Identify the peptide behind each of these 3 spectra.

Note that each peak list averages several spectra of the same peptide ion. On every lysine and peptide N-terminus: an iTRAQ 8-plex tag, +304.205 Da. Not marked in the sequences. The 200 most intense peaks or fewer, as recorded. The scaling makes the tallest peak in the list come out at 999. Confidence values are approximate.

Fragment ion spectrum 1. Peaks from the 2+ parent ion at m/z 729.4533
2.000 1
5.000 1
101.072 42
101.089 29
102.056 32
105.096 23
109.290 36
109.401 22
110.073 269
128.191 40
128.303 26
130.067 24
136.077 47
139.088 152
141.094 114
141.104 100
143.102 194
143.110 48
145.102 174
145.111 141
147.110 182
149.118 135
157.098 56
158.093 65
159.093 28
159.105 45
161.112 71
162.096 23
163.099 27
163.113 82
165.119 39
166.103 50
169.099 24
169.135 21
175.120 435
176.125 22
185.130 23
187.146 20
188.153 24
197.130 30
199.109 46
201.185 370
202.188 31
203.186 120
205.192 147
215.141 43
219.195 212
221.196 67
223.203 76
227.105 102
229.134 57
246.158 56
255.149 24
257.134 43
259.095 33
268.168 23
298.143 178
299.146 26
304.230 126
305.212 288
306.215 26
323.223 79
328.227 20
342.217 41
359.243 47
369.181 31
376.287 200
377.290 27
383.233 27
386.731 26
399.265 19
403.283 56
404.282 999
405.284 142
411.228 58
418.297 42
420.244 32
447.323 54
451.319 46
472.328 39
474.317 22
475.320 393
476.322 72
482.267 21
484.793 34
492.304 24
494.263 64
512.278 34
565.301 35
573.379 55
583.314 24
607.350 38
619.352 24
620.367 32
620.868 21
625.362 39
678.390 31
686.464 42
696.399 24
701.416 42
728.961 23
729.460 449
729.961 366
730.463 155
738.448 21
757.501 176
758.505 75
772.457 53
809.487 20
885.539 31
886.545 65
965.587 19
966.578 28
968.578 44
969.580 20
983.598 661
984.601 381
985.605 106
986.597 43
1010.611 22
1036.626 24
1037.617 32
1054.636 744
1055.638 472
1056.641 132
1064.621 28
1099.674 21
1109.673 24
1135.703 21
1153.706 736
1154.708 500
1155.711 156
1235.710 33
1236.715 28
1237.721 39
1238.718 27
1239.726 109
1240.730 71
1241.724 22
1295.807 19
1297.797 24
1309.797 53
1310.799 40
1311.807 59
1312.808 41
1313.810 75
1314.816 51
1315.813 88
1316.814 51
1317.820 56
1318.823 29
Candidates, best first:
#1 VAPEALTLLAR, 99%
Peak labels:
102.056 E immonium
141.104 AP-CO internal
158.093 y1-NH3
169.099 AP internal
175.120 y1
176.125 y1 M+1
185.130 AL internal
187.146 LT-CO internal
197.130 LT-H2O internal
199.109 PE-CO internal
215.141 LT internal
227.105 PE internal
229.134 y2-NH3
246.158 y2
298.143 APE internal
299.146 APE internal M+1
305.212 whole tag
306.215 whole tag M+1
328.227 LTL internal
342.217 y3-NH3
359.243 y3
369.181 APEA internal
376.287 a1
377.290 a1 M+1
399.265 ALTL internal
404.282 b1
405.284 b1 M+1
411.228 PEAL internal
447.323 a2
472.328 y4
475.320 b2
476.322 b2 M+1
492.304 y9^2
512.278 PEALT internal
573.379 y5
625.362 PEALTL internal
686.464 y6
701.416 b4
729.460 p^2
729.961 p^2 M+1
730.463 p^2 M+2
757.501 y7
758.505 y7 M+1
772.457 b5
885.539 b6
886.545 y8
965.587 y9-H2O
966.578 y9-NH3
968.578 b7-H2O
969.580 b7-H2O M+1
983.598 y9
984.601 y9 M+1
985.605 y9 M+2
986.597 y9 M+3
1036.626 y10-H2O
1037.617 y10-NH3
1054.636 y10
1055.638 y10 M+1
1056.641 y10 M+2
1099.674 b8

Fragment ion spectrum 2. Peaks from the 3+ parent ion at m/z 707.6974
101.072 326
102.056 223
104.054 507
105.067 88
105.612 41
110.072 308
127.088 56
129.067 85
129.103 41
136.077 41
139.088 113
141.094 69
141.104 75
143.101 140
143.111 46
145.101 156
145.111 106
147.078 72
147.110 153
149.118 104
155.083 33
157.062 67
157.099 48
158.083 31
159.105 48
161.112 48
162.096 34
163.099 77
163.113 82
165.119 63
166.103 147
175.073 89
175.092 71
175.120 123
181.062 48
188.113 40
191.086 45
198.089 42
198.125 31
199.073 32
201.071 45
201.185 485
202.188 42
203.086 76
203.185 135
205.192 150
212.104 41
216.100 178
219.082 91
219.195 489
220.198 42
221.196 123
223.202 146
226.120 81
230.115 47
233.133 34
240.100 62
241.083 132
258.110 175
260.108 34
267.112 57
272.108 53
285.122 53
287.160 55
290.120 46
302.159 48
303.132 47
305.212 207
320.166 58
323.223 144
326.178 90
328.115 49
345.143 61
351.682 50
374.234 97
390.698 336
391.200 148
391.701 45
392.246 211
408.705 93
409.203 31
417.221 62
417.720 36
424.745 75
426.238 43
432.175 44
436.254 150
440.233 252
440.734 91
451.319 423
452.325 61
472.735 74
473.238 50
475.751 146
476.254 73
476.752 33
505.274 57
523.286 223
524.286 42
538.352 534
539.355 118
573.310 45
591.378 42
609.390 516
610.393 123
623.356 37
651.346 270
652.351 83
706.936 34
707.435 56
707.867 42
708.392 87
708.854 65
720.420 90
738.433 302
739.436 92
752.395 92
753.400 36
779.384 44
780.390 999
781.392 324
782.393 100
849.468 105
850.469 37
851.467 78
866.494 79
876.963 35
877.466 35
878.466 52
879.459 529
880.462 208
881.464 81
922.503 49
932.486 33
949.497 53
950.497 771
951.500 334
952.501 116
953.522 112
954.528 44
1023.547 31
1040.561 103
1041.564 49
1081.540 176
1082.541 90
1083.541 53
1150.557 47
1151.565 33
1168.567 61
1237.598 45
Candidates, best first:
#1 SMQEVAMSSQEASK, 99%
Peak labels:
101.072 Q immonium
102.056 E immonium
104.054 M immonium
147.078 SS-CO internal
157.062 SS-H2O internal
175.073 SS internal
175.092 AM-CO internal
191.086 MS-CO internal
198.089 SQ-H2O internal
201.071 MS-H2O internal
203.086 AM internal
216.100 SQ internal
219.082 MS internal
230.115 QE-CO internal
240.100 QE-H2O internal
258.110 QE internal
260.108 MQ internal
272.108 AMS-H2O internal
285.122 SSQ-H2O internal
290.120 AMS internal
302.159 VAM internal
303.132 SSQ internal
305.212 whole tag
345.143 SQE internal
392.246 b1
424.745 y5-H2O^2
432.175 SSQE internal
451.319 y1
452.325 y1 M+1
505.274 b2-H2O
523.286 b2
524.286 b2 M+1
538.352 y2
539.355 y2 M+1
591.378 y3-H2O
609.390 y3
610.393 y3 M+1
623.356 a3
651.346 b3
652.351 b3 M+1
720.420 y4-H2O
738.433 y4
739.436 y4 M+1
752.395 a4
753.400 a4 M+1
780.390 b4
781.392 b4 M+1
782.393 b4 M+2
849.468 y5-NH3
850.469 y5-NH3 M+1
851.467 a5
866.494 y5
879.459 b5
880.462 b5 M+1
881.464 b5 M+2
922.503 a6
932.486 b6-H2O
950.497 b6
951.500 b6 M+1
952.501 b6 M+2
953.522 y6
954.528 y6 M+1
1040.561 y7
1041.564 y7 M+1
1081.540 b7
1082.541 b7 M+1
1083.541 b7 M+2
1150.557 b8-H2O
1151.565 b8-H2O M+1
1168.567 b8
1237.598 b9-H2O

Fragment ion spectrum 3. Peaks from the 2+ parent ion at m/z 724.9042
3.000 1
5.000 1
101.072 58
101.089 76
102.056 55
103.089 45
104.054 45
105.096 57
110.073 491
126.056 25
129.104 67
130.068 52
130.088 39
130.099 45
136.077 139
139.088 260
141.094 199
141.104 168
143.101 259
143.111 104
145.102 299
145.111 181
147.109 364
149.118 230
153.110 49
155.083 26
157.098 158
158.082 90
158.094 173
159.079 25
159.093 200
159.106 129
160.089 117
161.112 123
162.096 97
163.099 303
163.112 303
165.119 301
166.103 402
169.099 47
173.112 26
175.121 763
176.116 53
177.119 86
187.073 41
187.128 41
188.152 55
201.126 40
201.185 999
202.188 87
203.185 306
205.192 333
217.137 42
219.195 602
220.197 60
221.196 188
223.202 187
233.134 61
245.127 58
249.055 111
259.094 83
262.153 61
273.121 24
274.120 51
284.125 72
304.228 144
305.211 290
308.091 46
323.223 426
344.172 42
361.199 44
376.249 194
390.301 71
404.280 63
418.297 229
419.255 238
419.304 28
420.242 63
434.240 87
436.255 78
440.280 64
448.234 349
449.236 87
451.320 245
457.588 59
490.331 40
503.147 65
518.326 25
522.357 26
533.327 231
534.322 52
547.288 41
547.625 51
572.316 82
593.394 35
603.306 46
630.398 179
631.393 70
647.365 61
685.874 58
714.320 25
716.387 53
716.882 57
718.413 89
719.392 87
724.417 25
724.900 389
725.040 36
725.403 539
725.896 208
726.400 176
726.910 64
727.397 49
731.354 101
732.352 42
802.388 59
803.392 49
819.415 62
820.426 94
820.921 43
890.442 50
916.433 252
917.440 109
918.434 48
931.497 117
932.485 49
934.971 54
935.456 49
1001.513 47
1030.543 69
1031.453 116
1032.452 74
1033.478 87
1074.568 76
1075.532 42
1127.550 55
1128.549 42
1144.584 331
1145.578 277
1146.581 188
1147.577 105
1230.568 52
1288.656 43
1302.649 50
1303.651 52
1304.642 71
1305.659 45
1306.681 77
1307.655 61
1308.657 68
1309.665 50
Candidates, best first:
#1 NVGEN(+0.98)ALAISR, 90%
Peak labels:
102.056 E immonium
158.094 y1-NH3
175.121 y1
245.127 y2-NH3
262.153 y2
305.211 whole tag
419.255 b1
490.331 a2
518.326 b2
630.398 y6
631.393 y6 M+1
716.387 p-NH3^2
716.882 p-NH3^2 M+1
724.900 p^2
725.403 p^2 M+1
725.896 p^2 M+2
726.400 p^2 M+3
802.388 b5-NH3
803.392 b5-NH3 M+1
819.415 b5
890.442 b6
931.497 y9
932.485 y9 M+1
1030.543 y10
1074.568 b8

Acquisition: Source organism: Escherichia coli. MS/MS fragmentation: HCD.